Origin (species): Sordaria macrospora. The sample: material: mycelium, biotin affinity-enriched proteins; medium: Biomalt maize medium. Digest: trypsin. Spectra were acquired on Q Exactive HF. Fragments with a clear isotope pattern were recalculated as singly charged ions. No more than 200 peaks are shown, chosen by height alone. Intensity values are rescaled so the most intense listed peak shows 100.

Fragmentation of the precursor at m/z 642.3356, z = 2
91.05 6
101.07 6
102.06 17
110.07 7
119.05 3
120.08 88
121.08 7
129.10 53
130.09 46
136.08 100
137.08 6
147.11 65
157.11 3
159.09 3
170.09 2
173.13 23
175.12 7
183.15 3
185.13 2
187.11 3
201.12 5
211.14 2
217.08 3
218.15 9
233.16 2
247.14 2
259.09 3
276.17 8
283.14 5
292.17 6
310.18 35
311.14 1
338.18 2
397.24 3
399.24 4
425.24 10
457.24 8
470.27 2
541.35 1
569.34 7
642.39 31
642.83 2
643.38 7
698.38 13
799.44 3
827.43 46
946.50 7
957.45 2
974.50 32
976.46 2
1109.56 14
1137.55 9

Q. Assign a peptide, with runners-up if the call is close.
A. RLEAVEEFYK
Posterior probability: 0.99
Close rivals: nothing close

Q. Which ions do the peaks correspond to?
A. immonium E 102.06 | immonium F 120.08 | immonium F 13C 121.08 | y1-H2O 129.10 | y1-NH3 130.09 | immonium Y 136.08 | immonium Y 13C 137.08 | y1 147.11 | EE internal 259.09 | b5-H2O 2+ 276.17 | FY-CO internal 283.14 | y2-H2O 292.17 | y2 310.18 | FY internal 311.14 | b3 399.24 | y3 457.24 | b4 470.27 | b5 569.34 | b6 698.38 | b7 827.43 | a8 946.50 | b8 974.50 | y9-H2O 1109.56 | b9 1137.55

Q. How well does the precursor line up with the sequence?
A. Theoretical m/z 642.3352; mass error +0.7 ppm.